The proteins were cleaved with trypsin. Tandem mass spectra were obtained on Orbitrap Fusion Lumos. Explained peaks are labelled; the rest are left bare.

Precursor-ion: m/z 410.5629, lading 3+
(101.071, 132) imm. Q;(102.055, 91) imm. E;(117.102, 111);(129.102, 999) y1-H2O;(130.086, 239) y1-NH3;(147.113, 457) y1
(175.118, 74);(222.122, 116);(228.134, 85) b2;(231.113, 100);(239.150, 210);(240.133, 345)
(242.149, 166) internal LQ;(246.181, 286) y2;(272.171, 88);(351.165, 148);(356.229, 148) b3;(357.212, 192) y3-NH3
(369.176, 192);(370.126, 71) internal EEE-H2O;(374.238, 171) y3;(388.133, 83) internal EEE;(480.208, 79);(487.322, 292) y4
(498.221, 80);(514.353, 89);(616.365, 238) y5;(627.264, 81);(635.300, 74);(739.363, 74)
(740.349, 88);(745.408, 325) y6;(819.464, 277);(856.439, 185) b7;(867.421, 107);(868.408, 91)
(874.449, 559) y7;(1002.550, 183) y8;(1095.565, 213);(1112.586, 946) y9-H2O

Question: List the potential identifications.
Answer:
  VQKEEELQVK (prob. 99%)

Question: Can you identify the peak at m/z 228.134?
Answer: m/z 228.134, ion b2, the first 2 residues (VQ), charge 1+.

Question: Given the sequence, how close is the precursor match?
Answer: The theoretical m/z is 410.5627, which gives an error of +0.4 ppm.

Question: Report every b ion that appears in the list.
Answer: b2, b3 and b7.

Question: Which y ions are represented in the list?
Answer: y1, y2, y3, y4, y5, y6, y7 and y8.